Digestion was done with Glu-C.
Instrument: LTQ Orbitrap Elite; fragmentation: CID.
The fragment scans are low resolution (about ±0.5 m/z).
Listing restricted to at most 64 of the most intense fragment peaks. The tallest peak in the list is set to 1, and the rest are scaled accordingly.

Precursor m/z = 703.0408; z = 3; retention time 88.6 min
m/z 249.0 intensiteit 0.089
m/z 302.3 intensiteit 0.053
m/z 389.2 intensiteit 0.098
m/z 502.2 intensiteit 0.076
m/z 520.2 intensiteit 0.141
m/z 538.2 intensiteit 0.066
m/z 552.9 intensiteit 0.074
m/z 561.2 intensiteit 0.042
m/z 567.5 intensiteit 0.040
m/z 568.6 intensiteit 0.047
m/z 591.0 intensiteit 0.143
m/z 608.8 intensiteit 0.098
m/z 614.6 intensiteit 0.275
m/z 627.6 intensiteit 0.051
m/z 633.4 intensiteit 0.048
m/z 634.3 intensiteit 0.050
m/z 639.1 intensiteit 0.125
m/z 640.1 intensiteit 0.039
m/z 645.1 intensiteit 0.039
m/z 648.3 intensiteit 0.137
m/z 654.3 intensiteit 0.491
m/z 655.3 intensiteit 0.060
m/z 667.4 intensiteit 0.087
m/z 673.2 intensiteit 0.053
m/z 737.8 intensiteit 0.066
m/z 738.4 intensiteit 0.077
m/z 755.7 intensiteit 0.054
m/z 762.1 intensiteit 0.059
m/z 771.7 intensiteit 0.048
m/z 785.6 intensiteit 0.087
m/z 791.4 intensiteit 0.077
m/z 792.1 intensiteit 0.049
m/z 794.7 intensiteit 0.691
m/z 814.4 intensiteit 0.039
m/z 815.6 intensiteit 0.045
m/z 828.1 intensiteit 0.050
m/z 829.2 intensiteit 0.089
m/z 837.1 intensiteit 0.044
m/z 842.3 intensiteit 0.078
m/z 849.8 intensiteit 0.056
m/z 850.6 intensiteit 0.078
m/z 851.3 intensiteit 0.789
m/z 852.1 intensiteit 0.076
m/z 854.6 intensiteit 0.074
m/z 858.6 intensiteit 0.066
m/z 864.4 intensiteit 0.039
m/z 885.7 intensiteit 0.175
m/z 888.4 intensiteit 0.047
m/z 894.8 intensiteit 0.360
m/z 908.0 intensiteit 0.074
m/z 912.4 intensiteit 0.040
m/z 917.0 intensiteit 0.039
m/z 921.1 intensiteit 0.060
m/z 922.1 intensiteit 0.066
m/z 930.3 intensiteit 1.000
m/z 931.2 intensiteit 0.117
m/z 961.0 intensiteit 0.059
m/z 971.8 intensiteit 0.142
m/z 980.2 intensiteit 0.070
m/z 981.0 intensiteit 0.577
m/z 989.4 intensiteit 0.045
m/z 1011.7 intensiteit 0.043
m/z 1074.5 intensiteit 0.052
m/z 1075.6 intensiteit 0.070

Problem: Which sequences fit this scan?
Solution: KFVWEPSTVKSNAILSATE
How sure: 0.99

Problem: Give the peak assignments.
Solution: 249.0 [y2], 389.2 [y4-18], 502.2 [y5-18], 520.2 [y5], 561.2 [b4], 608.8 [y12-18^2+ or y12-17^2+], 633.4 [y6], 654.3 [b18^3+], 785.6 [b14-18^2+], 794.7 [b14^2+], 851.3 [b15^2+], 885.7 [b16-18^2+], 894.8 [b16^2+], 930.3 [b17^2+], 1074.5 [b9]

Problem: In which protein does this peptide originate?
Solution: Probable T-complex protein 1 subunit eta (cct7, P87153), residues 495 to 513.

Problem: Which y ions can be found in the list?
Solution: y2, y5 and y6.